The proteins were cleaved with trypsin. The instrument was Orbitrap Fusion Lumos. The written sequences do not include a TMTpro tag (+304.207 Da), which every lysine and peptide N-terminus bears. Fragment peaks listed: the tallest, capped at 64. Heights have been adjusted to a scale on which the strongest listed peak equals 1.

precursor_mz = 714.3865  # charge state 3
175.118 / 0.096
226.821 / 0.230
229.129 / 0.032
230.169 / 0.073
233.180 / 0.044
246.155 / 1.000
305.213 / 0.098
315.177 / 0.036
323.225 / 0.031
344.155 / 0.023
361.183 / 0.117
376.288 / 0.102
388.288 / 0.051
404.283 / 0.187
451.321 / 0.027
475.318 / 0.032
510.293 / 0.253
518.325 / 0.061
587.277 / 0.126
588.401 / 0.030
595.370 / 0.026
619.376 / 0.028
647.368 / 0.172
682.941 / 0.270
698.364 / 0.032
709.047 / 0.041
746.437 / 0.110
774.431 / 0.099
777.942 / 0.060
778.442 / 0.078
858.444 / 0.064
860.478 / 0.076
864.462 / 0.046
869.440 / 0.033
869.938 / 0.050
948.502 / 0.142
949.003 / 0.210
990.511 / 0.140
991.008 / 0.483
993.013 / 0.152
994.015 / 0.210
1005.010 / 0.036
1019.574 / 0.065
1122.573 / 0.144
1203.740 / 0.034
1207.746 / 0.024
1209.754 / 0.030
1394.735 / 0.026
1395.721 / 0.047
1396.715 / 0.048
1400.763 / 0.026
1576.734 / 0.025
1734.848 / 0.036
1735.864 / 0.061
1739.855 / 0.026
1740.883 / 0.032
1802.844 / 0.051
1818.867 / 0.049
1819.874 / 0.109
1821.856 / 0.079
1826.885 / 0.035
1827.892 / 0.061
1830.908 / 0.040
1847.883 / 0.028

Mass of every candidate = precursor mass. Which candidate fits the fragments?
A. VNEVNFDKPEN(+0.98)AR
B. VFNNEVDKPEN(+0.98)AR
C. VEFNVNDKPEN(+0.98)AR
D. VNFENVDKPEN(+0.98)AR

Best fit: A
Count of matched b and y ions: 17 for A, 11 for B, 11 for C and 12 for D.

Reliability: secure
Fragment assignments: 246.155 = y2+ | 510.293 = y6++ | 949.003 = b11++ M+1 | 404.283 = b1+ | 647.368 = b3+ | 1122.573 = b7+ | 948.502 = b11++ | 587.277 = y5+ | 361.183 = y3+ | 746.437 = b4+ | 376.288 = a1+ | 774.431 = internal DKPE | 305.213 = cleaved tag | 175.118 = y1+ | 778.442 = b8++ M+1 | 860.478 = b5+ | 1019.574 = y6+ | 518.325 = b2+ | 777.942 = b8++ | 869.938 = y12++ M+1 | 1396.715 = y9+ M+1 | 1395.721 = y9+ | 869.440 = y12++ | 698.364 = y9++ | 229.129 = y2-NH3+ | 619.376 = a3+ | 344.155 = y3-NH3+